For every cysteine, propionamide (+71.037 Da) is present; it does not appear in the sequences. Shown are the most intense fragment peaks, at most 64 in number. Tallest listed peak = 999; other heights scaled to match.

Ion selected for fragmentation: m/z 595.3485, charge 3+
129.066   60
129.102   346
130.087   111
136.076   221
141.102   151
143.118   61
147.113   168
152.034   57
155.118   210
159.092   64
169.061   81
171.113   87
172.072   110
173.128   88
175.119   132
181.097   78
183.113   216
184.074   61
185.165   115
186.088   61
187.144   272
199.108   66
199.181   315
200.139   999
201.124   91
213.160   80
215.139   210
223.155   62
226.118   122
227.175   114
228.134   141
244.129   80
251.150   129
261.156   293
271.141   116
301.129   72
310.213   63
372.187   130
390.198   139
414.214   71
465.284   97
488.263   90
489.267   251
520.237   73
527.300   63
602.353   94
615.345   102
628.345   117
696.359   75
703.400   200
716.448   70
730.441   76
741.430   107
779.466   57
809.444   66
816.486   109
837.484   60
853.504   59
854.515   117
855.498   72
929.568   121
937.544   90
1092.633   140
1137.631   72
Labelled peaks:
129.102: y1-H2O
130.087: y1-NH3
136.076: immonium Y
147.113: y1
185.165: internal IV-CO
187.144: internal IT-CO
199.181: internal LL-CO
200.139: a2
213.160: internal IV
215.139: internal IT
223.155: internal LH-CO
227.175: internal LL
228.134: b2
244.129: y2-NH3
251.150: internal LH
261.156: y2
301.129: internal HY
372.187: y3-H2O
390.198: y3
414.214: internal LHY
465.284: y8++
489.267: y4
527.300: internal LLHY
602.353: y5
615.345: y10++
703.400: y6
816.486: y7
929.568: y8
1092.633: y9
Proposed peptide: NITLLHYLITIVENK
Confidence: 0.99
Formula: C83H138N20O23
Monoisotopic mass: 1783.0244 Da
Intensity explained: 62%
Bonds covered: 11 of 14
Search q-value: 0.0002
Protein: Disheveled-associated activator of morphogenesis 1 (DAAM1, Q9Y4D1)
Position in protein: 853-867
Species: Homo sapiens
Neutral mass: 1783.024 Da

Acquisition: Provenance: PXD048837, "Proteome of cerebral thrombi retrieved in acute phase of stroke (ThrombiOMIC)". Derived from Homo sapiens. Sample details: material: cerebral thrombus; clinical group: acute ischemic stroke with large vessel occlusion; treatment: mechanical thrombectomy; extract: gel portion 130-40 kDa, in-gel tryptic digest. Proteolytic enzyme: trypsin. Measured on Q Exactive (HCD).